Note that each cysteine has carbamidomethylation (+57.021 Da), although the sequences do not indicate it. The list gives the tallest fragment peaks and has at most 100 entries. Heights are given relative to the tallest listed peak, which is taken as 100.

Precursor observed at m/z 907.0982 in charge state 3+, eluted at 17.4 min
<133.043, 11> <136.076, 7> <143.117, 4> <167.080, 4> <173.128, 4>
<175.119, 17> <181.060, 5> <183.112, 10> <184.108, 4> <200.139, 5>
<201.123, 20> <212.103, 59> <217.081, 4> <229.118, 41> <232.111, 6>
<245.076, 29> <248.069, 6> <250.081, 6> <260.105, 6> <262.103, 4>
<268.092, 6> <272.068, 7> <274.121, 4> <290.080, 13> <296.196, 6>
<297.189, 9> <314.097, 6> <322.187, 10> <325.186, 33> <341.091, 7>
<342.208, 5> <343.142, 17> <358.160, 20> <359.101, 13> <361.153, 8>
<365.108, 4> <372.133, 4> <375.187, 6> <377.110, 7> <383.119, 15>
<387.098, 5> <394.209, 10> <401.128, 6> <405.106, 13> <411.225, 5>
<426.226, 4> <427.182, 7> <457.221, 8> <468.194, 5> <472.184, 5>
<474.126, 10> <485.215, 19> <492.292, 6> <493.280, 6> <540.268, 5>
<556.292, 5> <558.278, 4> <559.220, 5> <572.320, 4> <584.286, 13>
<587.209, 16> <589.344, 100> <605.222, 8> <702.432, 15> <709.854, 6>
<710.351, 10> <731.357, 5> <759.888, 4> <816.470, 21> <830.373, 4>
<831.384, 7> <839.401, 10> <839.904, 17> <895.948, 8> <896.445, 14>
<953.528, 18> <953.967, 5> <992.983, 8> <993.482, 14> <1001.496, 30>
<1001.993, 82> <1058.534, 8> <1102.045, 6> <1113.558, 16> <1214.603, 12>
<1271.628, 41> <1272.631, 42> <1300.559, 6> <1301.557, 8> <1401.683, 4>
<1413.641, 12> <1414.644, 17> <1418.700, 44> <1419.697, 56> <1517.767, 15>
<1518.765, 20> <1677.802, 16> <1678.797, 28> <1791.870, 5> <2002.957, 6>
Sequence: IDECSLPNICVFGTCHNLPGLFR (very high)
Mods: only the fixed ones; Calculated monoisotopic mass: 2718.2716 Da; Precursor error: +0.4 ppm; Explained intensity: 62%; Bond coverage: 18 of 22; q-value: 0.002; Protein's organism: Homo sapiens; Peptide ends: one end was not made by the enzyme; Order not shown by the fragments: I1-D2, C4-S5, P7-N8, G20-L21
Ion assignments:
imm(C(cam)): 133.043
y1: 175.119
a2: 201.123
b2: 229.118
y2: 322.187
LPN internal: 325.186
CSL-H2O internal: 343.142
b3: 358.160
ECS-H2O internal: 359.101
CSL internal: 361.153
ECS internal: 377.110
DEC-H2O internal: 387.098
DEC internal: 405.106
PNIC internal: 485.215
y4: 492.292
y5-NH3: 572.320
PNICV internal: 584.286
b5-H2O: 587.209
y5: 589.344
b5: 605.222
y6: 702.432
y12²⁺: 709.854
PNICVF internal: 731.357
y7: 816.470
y14²⁺: 839.401
y14²⁺ M+1: 839.904
y15²⁺: 895.948
y15²⁺ M+1: 896.445
y8: 953.528
y17-NH3²⁺: 992.983
y17-NH3²⁺ M+1: 993.482
y17²⁺: 1001.496
y9: 1113.558
y10: 1214.603
y11: 1271.628
y11 M+1: 1272.631
y12-NH3: 1401.683
y12: 1418.700
y12 M+1: 1419.697
y13: 1517.767
y13 M+1: 1518.765
y14: 1677.802
y14 M+1: 1678.797

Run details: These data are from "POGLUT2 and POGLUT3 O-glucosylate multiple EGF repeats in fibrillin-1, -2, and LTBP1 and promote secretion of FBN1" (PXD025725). The sample was taken from Homo sapiens. The study maps O-glucosylation of EGF repeats on fibrillin-1, fibrillin-2 and LTBP1 by the O-glucosyltransferases POGLUT2 and POGLUT3. Endogenous FBN1 immunoprecipitated from primary dermal fibroblast medium and recombinant protein fragments expressed in wild-type or POGLUT2/3 double-knockout HEK293T cells were digested and analysed by LC-MS/MS to find and quantify modified peptides. The sample: strain: HEK293T; material: recombinant protein purified from conditioned medium; genotype: wild type; protein: FBN1 N-terminal fragment. Cleaved with trypsin. MS instrument: Q Exactive | fragmentation: HCD.